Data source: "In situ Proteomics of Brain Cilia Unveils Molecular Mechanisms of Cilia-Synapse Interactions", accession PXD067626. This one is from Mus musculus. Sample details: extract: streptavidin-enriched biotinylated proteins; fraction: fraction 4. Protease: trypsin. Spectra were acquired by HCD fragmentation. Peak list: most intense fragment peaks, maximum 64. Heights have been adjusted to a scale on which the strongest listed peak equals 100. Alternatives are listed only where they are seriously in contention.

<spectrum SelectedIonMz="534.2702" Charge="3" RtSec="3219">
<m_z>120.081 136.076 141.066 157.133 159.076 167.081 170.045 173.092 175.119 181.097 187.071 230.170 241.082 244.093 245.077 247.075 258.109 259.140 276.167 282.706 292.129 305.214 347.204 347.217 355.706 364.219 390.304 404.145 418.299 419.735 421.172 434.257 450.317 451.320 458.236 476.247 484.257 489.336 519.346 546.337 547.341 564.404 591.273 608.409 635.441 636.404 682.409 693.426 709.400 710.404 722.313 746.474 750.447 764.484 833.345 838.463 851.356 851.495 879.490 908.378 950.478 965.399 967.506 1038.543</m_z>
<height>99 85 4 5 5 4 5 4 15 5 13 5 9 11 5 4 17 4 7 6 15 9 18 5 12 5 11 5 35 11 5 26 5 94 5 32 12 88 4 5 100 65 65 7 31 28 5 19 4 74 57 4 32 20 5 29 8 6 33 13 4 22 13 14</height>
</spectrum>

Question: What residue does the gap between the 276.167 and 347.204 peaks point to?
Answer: The observed gap, 71.037, agrees with the residue mass of alanine (A), 71.037.

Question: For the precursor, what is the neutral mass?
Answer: With 1.00728 as the proton mass, (m/z − 1.00728) × 3 = 1599.789 Da.

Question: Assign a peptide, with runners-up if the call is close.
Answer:
- (tmtpro)-IAFGGEMDEATR (99%)

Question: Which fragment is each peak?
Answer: 120.081 Imm-F | 159.076 int(GE-CO) | 173.092 int(AT) | 175.119 y1+ | 187.071 int(GE) | 244.093 int(GGE) | 245.077 int(DE) | 247.075 int(MD) | 259.140 y2-NH3+ | 276.167 y2+ | 305.214 intact tag | 347.204 y3+ | 390.304 a1+ | 418.299 b1+ | 458.236 y4-H2O+ | 476.247 y4+ | 489.336 b2+ | 591.273 y5+ | 608.409 a3+ | 636.404 b3+ | 693.426 b4+ | 722.313 y6+ | 750.447 b5+ | 833.345 y7-H2O+ | 851.356 y7+ | 851.495 a6+ | 879.490 b6+ | 908.378 y8+ | 965.399 y9+

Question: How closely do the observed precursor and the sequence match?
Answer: That is an error of 0.0 ppm, since the calculated m/z is 534.2702.